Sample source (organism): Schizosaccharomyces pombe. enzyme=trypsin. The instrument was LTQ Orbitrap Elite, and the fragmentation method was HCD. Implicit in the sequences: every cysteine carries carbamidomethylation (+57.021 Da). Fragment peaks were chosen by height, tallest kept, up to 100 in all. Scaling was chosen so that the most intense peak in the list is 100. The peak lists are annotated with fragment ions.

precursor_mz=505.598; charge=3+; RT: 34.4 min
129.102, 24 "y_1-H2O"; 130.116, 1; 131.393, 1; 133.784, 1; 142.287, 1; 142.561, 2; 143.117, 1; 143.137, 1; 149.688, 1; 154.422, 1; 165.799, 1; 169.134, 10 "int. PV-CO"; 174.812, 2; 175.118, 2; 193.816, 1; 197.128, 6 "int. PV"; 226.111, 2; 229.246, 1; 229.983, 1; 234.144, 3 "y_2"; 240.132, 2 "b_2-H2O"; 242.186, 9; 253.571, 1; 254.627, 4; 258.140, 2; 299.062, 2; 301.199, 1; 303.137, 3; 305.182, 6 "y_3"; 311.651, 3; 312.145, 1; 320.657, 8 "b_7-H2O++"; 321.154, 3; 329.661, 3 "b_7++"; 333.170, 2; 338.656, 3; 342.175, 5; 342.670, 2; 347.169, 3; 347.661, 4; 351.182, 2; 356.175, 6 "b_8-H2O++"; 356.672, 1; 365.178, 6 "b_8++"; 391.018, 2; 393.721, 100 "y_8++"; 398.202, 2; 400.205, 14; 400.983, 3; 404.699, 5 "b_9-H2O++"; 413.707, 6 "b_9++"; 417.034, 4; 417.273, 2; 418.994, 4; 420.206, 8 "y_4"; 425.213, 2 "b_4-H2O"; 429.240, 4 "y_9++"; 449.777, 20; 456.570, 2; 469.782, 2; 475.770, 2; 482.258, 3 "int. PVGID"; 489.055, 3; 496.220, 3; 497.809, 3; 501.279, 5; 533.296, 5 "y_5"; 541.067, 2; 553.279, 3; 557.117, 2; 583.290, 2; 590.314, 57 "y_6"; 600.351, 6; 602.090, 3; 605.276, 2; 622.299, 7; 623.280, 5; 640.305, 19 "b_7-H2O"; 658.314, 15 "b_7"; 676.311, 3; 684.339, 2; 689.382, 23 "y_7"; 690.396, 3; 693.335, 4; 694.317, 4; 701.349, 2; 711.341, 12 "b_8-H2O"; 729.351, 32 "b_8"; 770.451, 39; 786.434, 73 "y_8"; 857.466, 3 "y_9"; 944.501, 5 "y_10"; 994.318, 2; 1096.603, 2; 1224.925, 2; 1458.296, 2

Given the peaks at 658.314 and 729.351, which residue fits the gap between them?
The spacing of 71.037 matches alanine (A), whose residue mass is 71.037.

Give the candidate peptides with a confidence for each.
EKANGASAPVGIDASK - confident

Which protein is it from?
Large ribosomal subunit protein uL24 (rpl26, P78946), residues 87 to 102.